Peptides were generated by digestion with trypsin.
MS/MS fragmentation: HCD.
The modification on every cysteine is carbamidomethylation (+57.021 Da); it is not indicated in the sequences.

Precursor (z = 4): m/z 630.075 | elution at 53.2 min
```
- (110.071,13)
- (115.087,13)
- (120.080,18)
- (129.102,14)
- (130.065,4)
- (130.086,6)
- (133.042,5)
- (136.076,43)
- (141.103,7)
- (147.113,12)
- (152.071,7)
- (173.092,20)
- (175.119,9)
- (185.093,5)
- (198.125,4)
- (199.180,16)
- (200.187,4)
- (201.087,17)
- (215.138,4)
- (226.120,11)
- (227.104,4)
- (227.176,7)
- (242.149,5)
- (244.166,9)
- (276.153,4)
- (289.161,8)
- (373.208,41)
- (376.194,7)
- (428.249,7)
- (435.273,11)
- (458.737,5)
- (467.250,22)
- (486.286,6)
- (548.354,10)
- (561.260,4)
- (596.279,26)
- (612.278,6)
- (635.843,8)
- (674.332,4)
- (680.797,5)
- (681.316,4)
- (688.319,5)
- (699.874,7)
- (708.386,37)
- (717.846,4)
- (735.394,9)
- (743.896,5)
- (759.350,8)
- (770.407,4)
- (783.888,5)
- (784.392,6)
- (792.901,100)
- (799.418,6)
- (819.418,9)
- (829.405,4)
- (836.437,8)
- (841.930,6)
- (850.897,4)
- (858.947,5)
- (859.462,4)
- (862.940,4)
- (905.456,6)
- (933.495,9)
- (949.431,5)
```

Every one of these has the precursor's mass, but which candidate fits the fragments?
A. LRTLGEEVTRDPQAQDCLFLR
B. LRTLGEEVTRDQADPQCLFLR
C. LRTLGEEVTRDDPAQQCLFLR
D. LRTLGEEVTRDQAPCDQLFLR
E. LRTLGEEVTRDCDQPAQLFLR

Candidate B, LRTLGEEVTRDQADPQCLFLR. Matched b and y ions: 7 for A, 13 for B, 8 for C, 7 for D and 5 for E.

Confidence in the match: 0.99
What each peak is: {"F immonium": 120.08, "C(cam) immonium": 133.04, "y1": 175.12, "int(PQ-CO)": 198.13, "int(TL)": 215.14, "int(PQ)": 226.12, "y3": 435.27, "y7-NH3++": 458.74, "y7++": 467.25, "y4": 548.35, "b11++": 635.84, "b12++": 699.87, "y5": 708.39, "b13++": 735.39, "b14-H2O++": 783.89, "b14-NH3++": 784.39, "b14++": 792.90, "b7": 799.42, "y6-NH3": 819.42, "y6": 836.44, "b16++": 905.46, "y7": 933.50}